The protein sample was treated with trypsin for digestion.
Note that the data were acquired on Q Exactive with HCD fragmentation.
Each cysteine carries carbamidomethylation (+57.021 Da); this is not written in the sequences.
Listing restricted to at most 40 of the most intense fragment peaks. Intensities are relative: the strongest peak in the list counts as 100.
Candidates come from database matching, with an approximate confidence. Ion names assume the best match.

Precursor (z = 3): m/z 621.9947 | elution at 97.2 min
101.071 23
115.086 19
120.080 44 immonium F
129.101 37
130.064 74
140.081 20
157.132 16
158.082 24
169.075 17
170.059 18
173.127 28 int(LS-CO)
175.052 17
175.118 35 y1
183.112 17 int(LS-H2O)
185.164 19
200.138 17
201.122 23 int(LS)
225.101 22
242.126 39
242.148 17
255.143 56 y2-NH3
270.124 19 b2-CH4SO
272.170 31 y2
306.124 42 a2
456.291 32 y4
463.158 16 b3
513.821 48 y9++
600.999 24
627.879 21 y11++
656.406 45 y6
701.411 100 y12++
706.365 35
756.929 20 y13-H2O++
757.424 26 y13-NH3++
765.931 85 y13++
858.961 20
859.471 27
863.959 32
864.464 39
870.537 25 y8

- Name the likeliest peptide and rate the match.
  M[+15.9949]WEFLDRTLSLALPR (99%)

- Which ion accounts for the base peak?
  Peak m/z 701.411 -> y12++: the last 12 residues (FLDRTLSLALPR), charge 2+.

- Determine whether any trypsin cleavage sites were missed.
  The number of missed sites is 1: after R7.